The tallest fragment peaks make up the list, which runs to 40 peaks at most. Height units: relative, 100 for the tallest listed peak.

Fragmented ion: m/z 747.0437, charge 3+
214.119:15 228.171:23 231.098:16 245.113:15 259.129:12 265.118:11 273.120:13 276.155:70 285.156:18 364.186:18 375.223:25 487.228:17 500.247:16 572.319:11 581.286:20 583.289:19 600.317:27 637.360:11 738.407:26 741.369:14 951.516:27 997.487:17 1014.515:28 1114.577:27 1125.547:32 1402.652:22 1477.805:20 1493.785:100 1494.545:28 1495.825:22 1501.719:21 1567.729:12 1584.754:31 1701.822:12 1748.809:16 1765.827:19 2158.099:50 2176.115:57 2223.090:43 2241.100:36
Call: VSM(+15.99)KHVGNQQYNVTYVVKE
Posterior probability: 0.99
Error: -0.5 ppm
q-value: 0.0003
Protein's organism: Homo sapiens
Observed mass: 2238.109 Da
Residues the ladder does not order: V1-Q9, K18-E19
Annotation:
214.119 15 ?
228.171 23 ?
231.098 16 ?
245.113 15 ?
259.129 12 y(2)-NH3
265.118 11 ?
273.120 13 ?
276.155 70 y(2)
285.156 18 ?
364.186 18 int(VTY)
375.223 25 y(3)
487.228 17 ?
500.247 16 ?
572.319 11 ?
581.286 20 b(5)-H2O
583.289 19 ?
600.317 27 ?
637.360 11 y(5)
738.407 26 y(6)
741.369 14 p-NH3+++
951.516 27 y(8)
997.487 17 b(9)
1014.515 28 ?
1114.577 27 y(9)
1125.547 32 b(10)
1402.652 22 b(12)
1477.805 20 ?
1493.785 100 ?
1494.545 28 ?
1495.825 22 ?
1501.719 21 b(13)
1567.729 12 ?
1584.754 31 b(14)-H2O
1701.822 12 b(15)-CH4SO
1748.809 16 b(15)-NH3
1765.827 19 b(15)
2158.099 50 ?
2176.115 57 ?
2223.090 43 ?
2241.100 36 ?

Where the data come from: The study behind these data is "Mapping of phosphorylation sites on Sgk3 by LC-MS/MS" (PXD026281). The specimen is from Homo sapiens. Conditions of this sample: strain: HEK 293T cells (expression host); material: purified recombinant Sgk3 protein; extract: GluC digest. The digestion used Glu-C. For these measurements the instrument was Q Exactive. These are deconvoluted peaks, so an ion of higher charge, the precursor included, can appear at its 1+ m/z.